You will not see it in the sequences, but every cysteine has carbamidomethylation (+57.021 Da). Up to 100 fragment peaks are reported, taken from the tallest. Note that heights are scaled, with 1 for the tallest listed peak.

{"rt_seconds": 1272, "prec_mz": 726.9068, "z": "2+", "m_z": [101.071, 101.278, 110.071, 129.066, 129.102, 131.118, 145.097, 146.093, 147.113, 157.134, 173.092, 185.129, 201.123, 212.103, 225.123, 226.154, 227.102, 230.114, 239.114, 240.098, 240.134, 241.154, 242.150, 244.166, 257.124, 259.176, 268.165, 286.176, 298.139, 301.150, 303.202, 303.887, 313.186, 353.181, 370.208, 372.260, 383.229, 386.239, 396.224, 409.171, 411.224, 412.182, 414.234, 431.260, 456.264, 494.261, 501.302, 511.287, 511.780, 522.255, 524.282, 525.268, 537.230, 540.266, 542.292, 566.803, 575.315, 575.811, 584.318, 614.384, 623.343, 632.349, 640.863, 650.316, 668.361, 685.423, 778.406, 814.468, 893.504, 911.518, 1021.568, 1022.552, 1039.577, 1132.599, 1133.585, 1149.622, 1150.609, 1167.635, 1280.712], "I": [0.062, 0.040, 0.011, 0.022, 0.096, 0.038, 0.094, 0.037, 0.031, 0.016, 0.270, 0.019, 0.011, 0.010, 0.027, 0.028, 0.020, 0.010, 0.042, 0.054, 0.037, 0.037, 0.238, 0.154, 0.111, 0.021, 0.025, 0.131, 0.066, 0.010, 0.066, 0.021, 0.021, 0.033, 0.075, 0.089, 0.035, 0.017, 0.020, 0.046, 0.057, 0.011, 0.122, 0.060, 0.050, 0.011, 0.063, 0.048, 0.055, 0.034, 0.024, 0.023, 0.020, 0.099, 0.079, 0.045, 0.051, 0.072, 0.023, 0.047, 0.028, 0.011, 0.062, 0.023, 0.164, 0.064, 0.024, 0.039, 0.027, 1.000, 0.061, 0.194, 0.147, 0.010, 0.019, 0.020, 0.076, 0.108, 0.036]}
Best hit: TALQQPEAIEKPK (high)
PTMs: none
Molecular formula: C64H109N17O21
Theoretical neutral mass: 1451.7984 Da
Precursor mass error: +0.4 ppm
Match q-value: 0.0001
Taxon: Homo sapiens
Observed mass: 1451.799 Da
Residues the ladder does not order: T1-A2
Ion assignments: Q immonium at 101.07, y1-H2O at 129.10, a2 at 145.10, y1 at 147.11, internal-AL-CO at 157.13, b2 at 173.09, internal-AL at 185.13, y2-H2O at 226.15, internal-PE at 227.10, internal-LQ at 242.15, y2 at 244.17, internal-QQ at 257.12, b3-H2O at 268.17, b3 at 286.18, internal-PEA at 298.14, internal-ALQ at 313.19, internal-LQQ at 370.21, y3 at 372.26, a4 at 386.24, b4-H2O at 396.22, internal-PEAI at 411.22, b4 at 414.23, y8 2+ at 456.26, y4 at 501.30, y9-H2O 2+ at 511.29, y9-NH3 2+ at 511.78, b5-H2O at 524.28, b5-NH3 at 525.27, internal-PEAIE at 540.27, b5 at 542.29, y10-H2O 2+ at 575.32, y10-NH3 2+ at 575.81, y10 2+ at 584.32, y5 at 614.38, y11-NH3 2+ at 632.35, y11 2+ at 640.86, internal-PEAIEK at 668.36, y6 at 685.42, y7 at 814.47, y8-H2O at 893.50, y8 at 911.52, y9-H2O at 1021.57, y9-NH3 at 1022.55, y9 at 1039.58, y10-H2O at 1149.62, y10-NH3 at 1150.61, y10 at 1167.64, y11 at 1280.71

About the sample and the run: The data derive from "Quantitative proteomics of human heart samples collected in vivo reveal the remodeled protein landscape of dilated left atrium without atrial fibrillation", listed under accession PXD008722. Sample origin: Homo sapiens. Conditions of this sample: material: right atrium biopsy; clinical group: mitral valve regurgitation; fraction: 7. Proteolysis: trypsin. Setup: Q Exactive, HCD.